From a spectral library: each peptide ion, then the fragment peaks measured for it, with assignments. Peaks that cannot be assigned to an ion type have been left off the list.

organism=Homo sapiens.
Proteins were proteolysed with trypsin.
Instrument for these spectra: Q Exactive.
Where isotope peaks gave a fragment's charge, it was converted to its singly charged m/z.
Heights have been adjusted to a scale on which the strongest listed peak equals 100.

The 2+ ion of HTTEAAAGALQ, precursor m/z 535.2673
101.071 10 imm Q
102.055 9 imm E
110.072 43 imm H
129.066 9 y1-H2O
130.050 61 y1-NH3
147.077 100 y1
239.115 8 b2
243.133 7 y2-NH3
260.161 23 y2
593.267 8 b6-H2O
611.279 18 b6
682.318 8 b7
721.332 10 b8-H2O
739.339 33 b8
792.368 15 b9-H2O
810.373 24 b9
Confidence in the match: very strong